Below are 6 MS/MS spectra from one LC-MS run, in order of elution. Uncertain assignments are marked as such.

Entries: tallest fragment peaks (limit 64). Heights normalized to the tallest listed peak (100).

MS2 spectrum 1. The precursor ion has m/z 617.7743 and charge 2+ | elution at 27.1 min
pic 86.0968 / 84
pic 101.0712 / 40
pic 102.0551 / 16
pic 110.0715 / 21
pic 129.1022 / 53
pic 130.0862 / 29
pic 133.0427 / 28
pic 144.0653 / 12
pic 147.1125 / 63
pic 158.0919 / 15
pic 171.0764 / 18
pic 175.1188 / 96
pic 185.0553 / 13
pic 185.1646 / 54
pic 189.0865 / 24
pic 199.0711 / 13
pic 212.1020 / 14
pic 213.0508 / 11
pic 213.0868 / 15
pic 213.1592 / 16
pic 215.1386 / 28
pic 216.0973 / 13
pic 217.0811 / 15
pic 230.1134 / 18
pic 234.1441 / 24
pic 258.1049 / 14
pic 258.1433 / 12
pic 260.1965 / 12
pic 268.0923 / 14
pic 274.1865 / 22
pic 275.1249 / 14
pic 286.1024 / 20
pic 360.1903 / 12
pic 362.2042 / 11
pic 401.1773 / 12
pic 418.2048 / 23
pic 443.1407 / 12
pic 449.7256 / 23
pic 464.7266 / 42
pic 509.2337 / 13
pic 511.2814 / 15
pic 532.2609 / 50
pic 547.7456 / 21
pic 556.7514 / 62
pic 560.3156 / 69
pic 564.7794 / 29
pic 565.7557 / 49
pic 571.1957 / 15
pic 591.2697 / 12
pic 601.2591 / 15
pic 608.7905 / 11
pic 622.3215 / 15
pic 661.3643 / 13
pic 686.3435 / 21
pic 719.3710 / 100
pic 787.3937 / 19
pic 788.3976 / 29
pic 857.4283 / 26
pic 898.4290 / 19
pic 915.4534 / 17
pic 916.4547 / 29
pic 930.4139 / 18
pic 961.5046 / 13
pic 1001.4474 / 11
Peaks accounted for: y1 +K (147.1125), y2 +L (260.1965), y8 (857.4283), y9²⁺ +C[Carbamidomethyl] (509.2337), b2 +DT (217.0811), y1-H2O (129.1022), y1-NH3 (130.0862), b2-H2O (199.0711), a2 (189.0865), immonium L/I (86.0968), immonium H (110.0715), immonium C(cam) (133.0427)
Proposed peptides:
#1 DTC[Carbamidomethyl]GAC[Carbamidomethyl]HTALK selected as M+1 | 60%
#2 something else | 40%

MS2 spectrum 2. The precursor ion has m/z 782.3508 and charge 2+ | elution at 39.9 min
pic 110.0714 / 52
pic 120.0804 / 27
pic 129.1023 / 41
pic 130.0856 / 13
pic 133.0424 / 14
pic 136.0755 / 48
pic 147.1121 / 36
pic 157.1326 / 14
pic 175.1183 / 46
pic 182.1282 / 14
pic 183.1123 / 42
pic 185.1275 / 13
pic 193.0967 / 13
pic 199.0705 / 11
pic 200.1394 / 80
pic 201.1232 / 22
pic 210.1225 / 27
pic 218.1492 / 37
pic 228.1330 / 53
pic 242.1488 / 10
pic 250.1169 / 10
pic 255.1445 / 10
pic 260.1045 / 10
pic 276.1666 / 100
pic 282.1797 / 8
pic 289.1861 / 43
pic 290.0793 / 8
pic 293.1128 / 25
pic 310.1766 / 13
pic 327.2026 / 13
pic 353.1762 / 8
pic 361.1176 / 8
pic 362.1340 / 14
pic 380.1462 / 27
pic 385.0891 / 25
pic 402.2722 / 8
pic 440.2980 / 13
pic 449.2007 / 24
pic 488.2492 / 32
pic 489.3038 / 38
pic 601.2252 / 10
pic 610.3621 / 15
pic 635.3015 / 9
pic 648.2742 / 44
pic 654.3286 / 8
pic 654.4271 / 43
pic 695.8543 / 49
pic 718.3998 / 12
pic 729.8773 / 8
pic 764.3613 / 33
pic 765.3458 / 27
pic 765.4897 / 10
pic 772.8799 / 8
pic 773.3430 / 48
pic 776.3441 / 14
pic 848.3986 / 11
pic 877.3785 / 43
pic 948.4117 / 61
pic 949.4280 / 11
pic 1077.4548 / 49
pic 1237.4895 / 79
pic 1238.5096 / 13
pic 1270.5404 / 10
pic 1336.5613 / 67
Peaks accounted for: y1 +R (175.1183), y2 +T (276.1666), y4 +PD (488.2492), y5 +C[Carbamidomethyl] (648.2742), y6 +Q (776.3441), y7 +T (877.3785), y8 +A (948.4117), y9 +E (1077.4548), y10 +C[Carbamidomethyl] (1237.4895), y11 +V (1336.5613), b2 +QV (228.1330), b3 +V (327.2026), b2-H2O (210.1225), b3-NH3 (310.1766), a2 (200.1394), prec-H2O²⁺ (773.3430), internal VC[Carbamidomethyl] (260.1045), internal C[Carbamidomethyl]E (290.0793), internal C[Carbamidomethyl]EA (361.1176), immonium C(cam) (133.0424)
Proposed peptides:
#1 QVVC[Carbamidomethyl]EATQC[Carbamidomethyl]PDTR | 99%

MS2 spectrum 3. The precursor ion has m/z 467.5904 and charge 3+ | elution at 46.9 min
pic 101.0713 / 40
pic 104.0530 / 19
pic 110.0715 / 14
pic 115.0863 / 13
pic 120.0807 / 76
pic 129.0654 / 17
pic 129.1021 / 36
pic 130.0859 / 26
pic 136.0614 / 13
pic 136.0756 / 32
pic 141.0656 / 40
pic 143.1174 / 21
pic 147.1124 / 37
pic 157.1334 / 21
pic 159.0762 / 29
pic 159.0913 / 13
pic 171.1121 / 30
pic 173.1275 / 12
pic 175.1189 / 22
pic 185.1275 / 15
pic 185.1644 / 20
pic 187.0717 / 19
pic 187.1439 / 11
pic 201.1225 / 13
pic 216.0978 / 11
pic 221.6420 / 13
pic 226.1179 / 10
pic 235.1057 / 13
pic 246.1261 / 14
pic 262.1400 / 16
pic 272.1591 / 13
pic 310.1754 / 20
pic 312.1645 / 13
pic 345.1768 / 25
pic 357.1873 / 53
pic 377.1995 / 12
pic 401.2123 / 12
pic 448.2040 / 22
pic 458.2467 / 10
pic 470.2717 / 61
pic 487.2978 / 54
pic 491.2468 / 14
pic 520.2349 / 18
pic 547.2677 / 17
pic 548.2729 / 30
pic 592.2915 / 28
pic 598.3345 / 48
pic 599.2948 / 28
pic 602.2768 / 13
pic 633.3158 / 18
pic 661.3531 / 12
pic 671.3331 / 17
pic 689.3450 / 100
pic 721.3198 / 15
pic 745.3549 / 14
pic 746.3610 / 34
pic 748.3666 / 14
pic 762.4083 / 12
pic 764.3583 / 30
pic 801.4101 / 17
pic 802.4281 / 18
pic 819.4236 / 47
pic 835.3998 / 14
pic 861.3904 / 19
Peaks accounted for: -
Proposed peptides: unidentified

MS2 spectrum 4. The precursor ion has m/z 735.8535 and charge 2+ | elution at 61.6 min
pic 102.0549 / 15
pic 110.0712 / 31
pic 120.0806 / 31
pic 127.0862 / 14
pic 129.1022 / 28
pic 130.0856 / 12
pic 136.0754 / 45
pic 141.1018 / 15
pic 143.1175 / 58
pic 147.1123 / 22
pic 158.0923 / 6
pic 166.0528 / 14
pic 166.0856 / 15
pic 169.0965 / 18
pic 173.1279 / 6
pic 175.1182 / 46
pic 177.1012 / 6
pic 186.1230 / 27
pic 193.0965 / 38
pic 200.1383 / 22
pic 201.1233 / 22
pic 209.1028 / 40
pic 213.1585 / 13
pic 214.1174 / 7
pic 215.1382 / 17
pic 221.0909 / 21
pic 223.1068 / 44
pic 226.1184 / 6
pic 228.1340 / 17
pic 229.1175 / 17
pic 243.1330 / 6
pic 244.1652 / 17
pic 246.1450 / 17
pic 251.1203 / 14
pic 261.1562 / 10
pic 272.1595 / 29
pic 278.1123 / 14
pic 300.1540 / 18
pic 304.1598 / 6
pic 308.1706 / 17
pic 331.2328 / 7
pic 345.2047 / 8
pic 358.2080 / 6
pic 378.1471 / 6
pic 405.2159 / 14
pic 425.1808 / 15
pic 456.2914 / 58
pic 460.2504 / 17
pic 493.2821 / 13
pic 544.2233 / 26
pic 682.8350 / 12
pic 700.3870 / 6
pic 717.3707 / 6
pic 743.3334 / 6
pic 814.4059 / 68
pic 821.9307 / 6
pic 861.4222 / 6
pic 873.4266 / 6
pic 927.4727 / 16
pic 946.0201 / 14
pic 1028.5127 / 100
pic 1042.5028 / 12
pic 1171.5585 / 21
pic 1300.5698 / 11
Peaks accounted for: y1 +R (175.1182), y4 +PTS (460.2504), y7 +PQE (814.4059), y8 +L (927.4727), y9 +D (1042.5028), y10 +E (1171.5585), b2 +[Carbamidomethyl]-LE (300.1540), b4 +ED (544.2233), y1-NH3 (158.0923), a1 (143.1175), a2 (272.1595), immonium E (102.0549)
Proposed peptides:
#1 [Carbamidomethyl]-LEEDLPQEPTSR | 60%
#2 LE[Carbamidomethyl]EDLPQEPTSR | 10%
#3 something else | 30%

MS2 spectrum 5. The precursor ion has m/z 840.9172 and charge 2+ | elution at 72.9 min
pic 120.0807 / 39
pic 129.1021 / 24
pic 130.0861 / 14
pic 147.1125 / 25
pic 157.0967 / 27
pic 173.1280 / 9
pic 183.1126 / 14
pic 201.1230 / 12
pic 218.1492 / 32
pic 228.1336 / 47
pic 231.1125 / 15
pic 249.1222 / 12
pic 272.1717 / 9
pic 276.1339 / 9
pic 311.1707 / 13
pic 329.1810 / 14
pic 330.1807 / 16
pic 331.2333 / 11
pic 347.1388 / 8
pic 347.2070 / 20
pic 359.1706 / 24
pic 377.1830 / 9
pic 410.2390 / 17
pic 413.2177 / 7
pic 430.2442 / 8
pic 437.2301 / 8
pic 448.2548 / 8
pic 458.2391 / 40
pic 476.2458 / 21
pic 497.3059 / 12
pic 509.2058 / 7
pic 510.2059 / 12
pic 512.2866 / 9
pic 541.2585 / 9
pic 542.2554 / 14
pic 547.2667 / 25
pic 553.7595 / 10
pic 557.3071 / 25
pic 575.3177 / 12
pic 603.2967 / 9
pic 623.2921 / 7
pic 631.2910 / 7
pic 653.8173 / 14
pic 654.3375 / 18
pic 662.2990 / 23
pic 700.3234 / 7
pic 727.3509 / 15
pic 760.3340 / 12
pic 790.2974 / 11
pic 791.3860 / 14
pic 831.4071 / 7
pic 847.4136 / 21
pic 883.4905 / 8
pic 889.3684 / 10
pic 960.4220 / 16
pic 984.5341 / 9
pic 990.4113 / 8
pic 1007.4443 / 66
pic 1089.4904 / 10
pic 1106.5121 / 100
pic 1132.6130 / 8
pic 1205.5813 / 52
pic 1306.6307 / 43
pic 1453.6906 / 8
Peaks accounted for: y1 +K (147.1125), y2 +A (218.1492), y5 +AEE (547.2667), y6 +D (662.2990), y7 +K[Carbamidomethyl] (847.4136), y8 +C[Carbamidomethyl] (1007.4443), y9 +V (1106.5121), y9²⁺ (553.7595), y11 +TV (1306.6307), y11²⁺ (653.8173), y12 +F (1453.6906), y12²⁺ (727.3509), y14²⁺ +GA (791.3860), b2 +VG (157.0967), b3 +A (228.1336), b5 +FT (476.2458), b6 +V (575.3177), b11²⁺ (603.2967), y1-NH3 (130.0861), y2-NH3 (201.1230), y3-H2O (329.1810), y8-NH3 (990.4113), y9-NH3 (1089.4904), b5-H2O (458.2391), b6-H2O (557.3071), a2 (129.1021), a5 (448.2548), internal FT-H2O (231.1125), internal FT (249.1222), internal GAF (276.1339), internal GAFT (377.1830), immonium F (120.0807)
Proposed peptides:
#1 VGAFTVVC[Carbamidomethyl]K[Carbamidomethyl]DAEEAK | 75%
#2 something else | 25%

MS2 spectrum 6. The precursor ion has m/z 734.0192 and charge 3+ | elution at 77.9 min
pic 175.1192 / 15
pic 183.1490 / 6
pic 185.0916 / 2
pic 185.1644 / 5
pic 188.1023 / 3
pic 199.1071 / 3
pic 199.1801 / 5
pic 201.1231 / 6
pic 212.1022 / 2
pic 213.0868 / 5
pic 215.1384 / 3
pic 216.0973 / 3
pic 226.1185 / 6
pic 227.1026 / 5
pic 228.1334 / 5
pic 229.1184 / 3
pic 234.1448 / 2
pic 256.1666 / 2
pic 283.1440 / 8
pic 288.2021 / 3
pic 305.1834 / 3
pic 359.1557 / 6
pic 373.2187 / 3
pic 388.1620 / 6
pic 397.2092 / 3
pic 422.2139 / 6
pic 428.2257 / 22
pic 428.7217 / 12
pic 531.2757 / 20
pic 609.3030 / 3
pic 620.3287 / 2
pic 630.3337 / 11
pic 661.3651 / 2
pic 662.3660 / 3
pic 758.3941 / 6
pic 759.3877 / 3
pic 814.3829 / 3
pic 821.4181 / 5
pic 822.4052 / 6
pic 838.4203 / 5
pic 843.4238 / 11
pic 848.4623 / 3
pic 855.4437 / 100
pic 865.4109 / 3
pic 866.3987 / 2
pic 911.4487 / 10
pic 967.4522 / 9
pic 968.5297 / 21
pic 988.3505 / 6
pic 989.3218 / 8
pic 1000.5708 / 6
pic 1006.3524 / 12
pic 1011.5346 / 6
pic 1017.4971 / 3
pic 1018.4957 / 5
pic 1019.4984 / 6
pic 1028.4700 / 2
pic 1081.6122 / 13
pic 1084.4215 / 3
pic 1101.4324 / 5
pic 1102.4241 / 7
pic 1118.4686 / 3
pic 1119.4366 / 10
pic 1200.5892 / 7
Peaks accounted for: y1 +R (175.1192), y5 (630.3337), y6 +Q (758.3941), y7 +P (855.4437), y7²⁺ (428.2257), y8 +I (968.5297), y9 +I (1081.6122), b2 +NT (216.0973), b9 (1006.3524), b10 +I (1119.4366), y7-NH3 (838.4203), b9-H2O (988.3505), b9-NH3 (989.3218), b10-H2O (1101.4324), a2 (188.1023), internal PQ (226.1185), internal QV (228.1334)
Proposed peptides:
#1 NTNDAN[Deamidated]SC[Carbamidomethyl]QIIIPQNQVNR | 40%
#2 NTN[Deamidated]DANSC[Carbamidomethyl]QIIIPQNQVNR | 30%
#3 NTNDANSC[Carbamidomethyl]Q[Deamidated]IIIPQNQVNR | 10%
#4 something else | 20%

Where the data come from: Organism: Mus musculus. The sample: genotype: wild type. The digest was prepared with trypsin. Note that the data were acquired on Q Exactive Plus with HCD fragmentation.